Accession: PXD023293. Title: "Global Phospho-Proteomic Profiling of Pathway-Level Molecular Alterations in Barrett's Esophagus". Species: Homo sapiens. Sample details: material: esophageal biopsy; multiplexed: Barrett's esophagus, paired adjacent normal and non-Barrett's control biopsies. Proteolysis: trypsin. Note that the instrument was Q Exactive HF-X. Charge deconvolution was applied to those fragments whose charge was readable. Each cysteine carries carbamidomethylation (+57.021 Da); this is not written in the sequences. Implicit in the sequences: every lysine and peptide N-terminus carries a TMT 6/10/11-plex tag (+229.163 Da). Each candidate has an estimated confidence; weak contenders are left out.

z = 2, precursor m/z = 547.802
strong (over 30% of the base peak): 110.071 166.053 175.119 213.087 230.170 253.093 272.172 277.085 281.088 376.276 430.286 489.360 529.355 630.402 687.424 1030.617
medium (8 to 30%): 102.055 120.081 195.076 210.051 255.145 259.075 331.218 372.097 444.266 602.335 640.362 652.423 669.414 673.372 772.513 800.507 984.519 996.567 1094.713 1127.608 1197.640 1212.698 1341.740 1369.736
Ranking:
  TVVTGIEM(ox), 99%
Matched intensity: 41%
Cleavages seen: 7 of 7
Observed mass: 1093.589 Da
Order not fixed by the main ion series: none
Identified fragments:
- 166.05: y1
- 331.22: b1
- 430.29: b2
- 529.36: b3
- 630.40: b4
- 687.42: b5
- 800.51: b6
- 277.09: y2-H2O
- 669.41: b5-H2O
- 772.51: a6
- 102.06: imm E
- 230.17: intact tag